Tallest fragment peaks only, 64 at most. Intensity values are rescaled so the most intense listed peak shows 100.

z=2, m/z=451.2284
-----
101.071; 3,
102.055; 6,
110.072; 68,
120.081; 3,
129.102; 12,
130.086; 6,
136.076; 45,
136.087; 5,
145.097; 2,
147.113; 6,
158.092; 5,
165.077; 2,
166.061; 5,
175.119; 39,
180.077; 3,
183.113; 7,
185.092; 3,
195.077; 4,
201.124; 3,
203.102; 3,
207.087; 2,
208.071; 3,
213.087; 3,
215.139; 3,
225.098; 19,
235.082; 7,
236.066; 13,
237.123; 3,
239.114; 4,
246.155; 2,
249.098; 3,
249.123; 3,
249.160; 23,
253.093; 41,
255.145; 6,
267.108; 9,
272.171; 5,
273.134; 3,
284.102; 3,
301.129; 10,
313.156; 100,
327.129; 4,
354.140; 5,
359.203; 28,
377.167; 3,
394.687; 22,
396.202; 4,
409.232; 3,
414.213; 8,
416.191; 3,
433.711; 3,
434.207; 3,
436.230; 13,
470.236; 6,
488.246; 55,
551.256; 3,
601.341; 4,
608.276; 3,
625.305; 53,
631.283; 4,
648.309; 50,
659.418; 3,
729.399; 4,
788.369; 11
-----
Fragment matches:
102.055	imm. E
110.072	imm. H
136.076	imm. Y
158.092	y1-NH3
175.119	y1
185.092	int(SP)
239.114	int(HE-CO)
249.098	int(HE-H2O)
249.160	a2
255.145	y2-NH3
267.108	int(HE)
272.171	y2
273.134	int(YH-CO)
301.129	int(YH)
313.156	y5 2+
354.140	int(HES)
359.203	y3
394.687	y6 2+
396.202	b3-H2O
414.213	b3
470.236	y4-H2O
488.246	y4
608.276	y5-NH3
625.305	y5
788.369	y6
Candidates:
* LYHESPR	firm, 99%
Modifications: none | Elemental formula: C40H60N12O12 | Intensity explained: 66% | Order taken from the database: none

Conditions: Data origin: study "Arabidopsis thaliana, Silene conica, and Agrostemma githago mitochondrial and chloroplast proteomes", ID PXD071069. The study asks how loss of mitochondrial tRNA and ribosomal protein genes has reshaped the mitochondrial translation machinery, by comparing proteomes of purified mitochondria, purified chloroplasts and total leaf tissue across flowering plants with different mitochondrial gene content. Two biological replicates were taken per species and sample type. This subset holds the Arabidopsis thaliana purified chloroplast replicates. Percoll-gradient chloroplasts from rosette leaves; lysis with PreOmics iST buffer, S-trap trypsin digestion; nanoLC (EASY-nLC 1200, Aurora 25 cm C18, 160 min gradient) on Q Exactive HF, positive ESI, data-dependent top-12 MS/MS; label-free quantification. Sample conditions: organism: Arabidopsis thaliana; strain: Col-0; material: purified chloroplasts from rosette leaves; time: about 9 weeks after sowing; medium: potting mix, short day (10 h light); extract: PreOmics iST lysis, S-trap tryptic digest. Proteins were proteolysed with trypsin. Data were collected with HCD fragmentation on Q Exactive HF.